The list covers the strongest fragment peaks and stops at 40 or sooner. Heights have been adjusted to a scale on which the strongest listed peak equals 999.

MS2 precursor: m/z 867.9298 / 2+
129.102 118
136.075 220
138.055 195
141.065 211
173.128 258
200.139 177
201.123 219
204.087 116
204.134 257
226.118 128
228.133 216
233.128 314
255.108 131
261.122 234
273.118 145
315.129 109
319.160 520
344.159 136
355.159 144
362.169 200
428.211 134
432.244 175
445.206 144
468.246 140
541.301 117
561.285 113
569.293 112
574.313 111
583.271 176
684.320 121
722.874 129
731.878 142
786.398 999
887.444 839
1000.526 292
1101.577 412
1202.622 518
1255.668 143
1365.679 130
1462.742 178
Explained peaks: y1-H2O (129.102), Imm-Y (136.075), b2-H2O (141.065), y2 (204.134), int(PQ) (226.118), int(PY-CO) (233.128), b3-H2O (255.108), int(PY) (261.122), b3 (273.118), y3 (319.160), int(PYT-H2O) (344.159), int(PQE) (355.159), int(PYT) (362.169), y4 (432.244), int(PQEI) (468.246), y5 (561.285), int(PQEIN[Deamidated]) (583.271), y13-H2O++ (722.874), y13++ (731.878), y7 (786.398), y8 (887.444), y9 (1000.526), y10 (1101.577), y11 (1202.622), y12 (1365.679), y13 (1462.742)
Suggested sequence: GTNPYTTITPQEIN[Deamidated]GK
How sure: 99%
Not ruled out: nothing close
Theoretical neutral mass: 1733.8472 Da
Error: -1.2 ppm
Explained intensity: 76%
Cleavages seen: 11 of 15
Source protein: Alpha-actinin-1 (ACTN1, P12814)
Residues: 588-603
Taxon: Homo sapiens
Residues whose order the peaks leave open: G1-N3, P10-Q11, G15-K16

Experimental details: The sample derives from Homo sapiens. Lysis, acetone precipitation, two-step trypsin digestion; some samples high-pH fractionated; nano-LC (100 cm column, 3 h gradient) on Orbitrap, data-dependent HCD; MaxQuant SILAC (13C6 Arg/Lys) quantification. Recorded for this sample: strain: HCA2-hTert; material: primary fibroblasts; genotype: ATG5 knockout; treatment: heavy SILAC labeling (13C6 Arg, 13C6 Lys); time: 4 days of labeling; medium: SILAC MEM with 15% dialyzed FBS; setting: confluent quiescent culture; fraction: 3. Fragmentation | HCD.